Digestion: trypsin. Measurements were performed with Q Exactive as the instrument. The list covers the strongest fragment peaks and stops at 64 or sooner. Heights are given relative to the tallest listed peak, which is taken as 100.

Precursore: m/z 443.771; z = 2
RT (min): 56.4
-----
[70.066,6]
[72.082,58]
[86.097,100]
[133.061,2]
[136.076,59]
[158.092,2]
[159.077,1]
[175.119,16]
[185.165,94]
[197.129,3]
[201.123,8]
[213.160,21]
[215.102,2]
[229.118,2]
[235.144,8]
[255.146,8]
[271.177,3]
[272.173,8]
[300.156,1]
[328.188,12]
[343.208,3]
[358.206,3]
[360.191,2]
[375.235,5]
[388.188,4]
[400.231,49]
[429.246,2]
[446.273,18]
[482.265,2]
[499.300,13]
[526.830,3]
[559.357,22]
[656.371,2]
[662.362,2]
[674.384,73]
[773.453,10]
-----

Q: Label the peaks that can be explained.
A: 72.082 immonium V, 86.097 immonium L/I, 158.092 y1-NH3, 159.077 internal AS, 175.119 y1, 185.165 a2, 201.123 internal SI, 213.160 b2, 215.102 internal VD, 229.118 internal DI, 271.177 y2-NH3, 300.156 internal DIA, 328.188 b3, 358.206 y3-NH3, 375.235 y3, 429.246 y4-NH3, 446.273 y4, 559.357 y5, 656.371 y6-H2O, 674.384 y6, 773.453 y7

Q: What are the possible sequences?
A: LVDIASIR (high, 99%)

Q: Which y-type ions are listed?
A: y1, y3, y4, y5, y6 and y7.